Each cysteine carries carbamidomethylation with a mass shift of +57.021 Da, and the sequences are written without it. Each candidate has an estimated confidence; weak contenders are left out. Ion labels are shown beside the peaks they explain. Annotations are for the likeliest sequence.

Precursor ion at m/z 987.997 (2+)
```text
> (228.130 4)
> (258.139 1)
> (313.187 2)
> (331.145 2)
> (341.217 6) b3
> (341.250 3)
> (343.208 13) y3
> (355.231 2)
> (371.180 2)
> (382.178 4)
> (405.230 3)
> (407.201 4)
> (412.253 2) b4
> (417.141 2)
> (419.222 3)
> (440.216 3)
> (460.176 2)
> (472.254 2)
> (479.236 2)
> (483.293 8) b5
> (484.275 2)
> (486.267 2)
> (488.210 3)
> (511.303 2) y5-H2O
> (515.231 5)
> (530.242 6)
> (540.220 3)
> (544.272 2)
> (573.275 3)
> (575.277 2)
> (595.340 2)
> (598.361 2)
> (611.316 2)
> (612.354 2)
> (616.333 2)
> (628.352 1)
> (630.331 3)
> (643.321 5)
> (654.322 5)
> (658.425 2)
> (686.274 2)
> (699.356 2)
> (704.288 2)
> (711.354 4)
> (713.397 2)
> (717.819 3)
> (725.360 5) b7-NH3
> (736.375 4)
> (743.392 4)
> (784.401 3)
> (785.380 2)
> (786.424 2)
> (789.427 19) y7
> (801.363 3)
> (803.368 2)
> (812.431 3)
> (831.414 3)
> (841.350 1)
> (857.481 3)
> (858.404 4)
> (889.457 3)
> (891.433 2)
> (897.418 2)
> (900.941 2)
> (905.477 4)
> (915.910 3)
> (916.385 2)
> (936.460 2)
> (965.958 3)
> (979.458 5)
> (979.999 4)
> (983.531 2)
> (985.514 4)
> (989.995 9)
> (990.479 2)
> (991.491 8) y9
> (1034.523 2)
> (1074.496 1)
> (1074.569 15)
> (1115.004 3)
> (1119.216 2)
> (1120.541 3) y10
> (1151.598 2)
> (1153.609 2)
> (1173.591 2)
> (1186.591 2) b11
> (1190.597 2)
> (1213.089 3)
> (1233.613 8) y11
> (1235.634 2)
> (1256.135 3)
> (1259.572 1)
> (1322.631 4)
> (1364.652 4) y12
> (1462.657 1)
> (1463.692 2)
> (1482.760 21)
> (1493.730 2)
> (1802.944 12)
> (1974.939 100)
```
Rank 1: LVQAAQMLQ(deam)SDPYSVPAR
Probability correct: 99%
Calculated monoisotopic mass: 1973.9881 Da
Bond coverage: 9 of 17
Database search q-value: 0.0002
Protein: Vinculin (VCL, P18206)
Position in protein: 88-105
Order taken from the database: L1-Q3, S10-D11, P12-V15, P16-R18

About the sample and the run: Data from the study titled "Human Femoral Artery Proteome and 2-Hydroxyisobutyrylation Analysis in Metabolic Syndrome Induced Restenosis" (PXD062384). The sample was obtained from Homo sapiens. Protein cleavage by trypsin. What were the spectra measured on? timsTOF Pro. The peak lists were processed by MaxQuant, which moves fragments of known charge to their 1+ m/z.